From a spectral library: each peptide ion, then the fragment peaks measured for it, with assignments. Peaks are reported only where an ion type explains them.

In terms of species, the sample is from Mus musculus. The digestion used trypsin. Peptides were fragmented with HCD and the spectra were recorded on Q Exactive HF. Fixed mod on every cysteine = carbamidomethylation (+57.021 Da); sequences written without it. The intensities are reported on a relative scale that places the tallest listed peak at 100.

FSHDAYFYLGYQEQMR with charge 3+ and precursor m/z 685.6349
120.081 40 Imm-F
136.075 100 Imm-Y
175.118 26 y1+
487.189 5 b4+
563.258 19 y4+
691.314 22 y5+
721.292 15 b6+
868.357 17 b7+
911.402 49 y7+
1024.476 15 y8+
1031.412 6 b8+
Certainty: high

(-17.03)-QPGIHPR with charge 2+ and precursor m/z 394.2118
143.117 55 int. GI-CO
158.092 8 y1-NH3+
171.112 6 int. GI
175.118 59 y1+
181.096 20 a2+
209.091 21 b2+
255.144 13 y2-NH3+
272.170 100 y2+
308.171 6 int. GIH
409.229 48 y3+
488.258 12 a5+
516.254 7 b5+
579.333 27 y5+
Certainty: high

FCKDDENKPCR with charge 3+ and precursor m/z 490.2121
120.081 100 Imm-F
133.042 5 Imm-C(cam)
175.118 19 y1+
216.604 7 y3++
280.111 4 a2+
289.132 5 int. CK
308.105 6 b2+
318.121 3 y2-NH3+
335.148 7 y2+
337.670 3 y5++
404.156 3 int. CKD
415.174 7 y3-NH3+
432.200 84 y3+
517.220 5 y8++
519.185 4 int. CKDD
560.295 8 y4+
572.756 4 y9-NH3++
581.268 12 y9++
652.767 3 y10-NH3++
661.282 6 y10++
666.252 3 b5+
674.339 7 y5+
803.379 5 y6+
918.407 6 y7+
1016.402 3 y8-NH3+
1033.430 14 y8+
Certainty: high

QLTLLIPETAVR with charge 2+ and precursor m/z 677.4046
175.118 15 y1+
187.143 6 int. LT-CO
197.128 24 int. LT-H2O
214.154 40 a2+
215.138 7 int. LT
224.138 13 b2-H2O+
225.122 8 b2-NH3+
242.149 25 b2+
310.210 7 int. LTL-H2O
325.186 17 b3-H2O+
326.169 12 b3-NH3+
328.222 7 int. LTL
343.196 12 b3+
438.269 11 b4-H2O+
439.252 20 b4-NH3+
446.271 11 y4+
456.281 5 b4+
551.354 8 b5-H2O+
552.340 6 b5-NH3+
655.340 6 y6-NH3+
672.364 100 y6+
785.448 41 y7+
898.530 37 y8+
1011.617 20 y9+
1112.661 46 y10+
Certainty: high

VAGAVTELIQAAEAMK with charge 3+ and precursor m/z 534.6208
129.102 44 y1-H2O+
130.086 43 y1-NH3+
143.117 62 a2+
147.112 72 y1+
171.112 60 b2+
173.091 18 int. AE-CO
200.103 19 int. QA
201.087 44 int. AE
201.122 31 int. VT
228.133 36 b3+
231.097 19 int. TE
272.122 71 int. AAE
278.153 42 y2+
299.169 72 b4+
343.159 35 int. AAEA
344.182 21 int. TEL
349.188 68 y3+
478.230 41 y4+
549.267 52 y5+
610.313 37 b7-H2O+
620.303 96 y6+
628.328 40 b7+
731.336 79 y7-NH3+
741.409 17 b8+
748.360 100 y7+
861.448 37 y8+
Certainty: high

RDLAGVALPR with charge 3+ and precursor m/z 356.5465
158.091 21 y1-NH3+
175.118 100 y1+
255.144 40 y2-NH3+
272.135 21 b2+
272.171 86 y2+
385.215 21 b3+
456.295 72 y4+
485.280 33 a5+
513.275 78 b5+
Certainty: high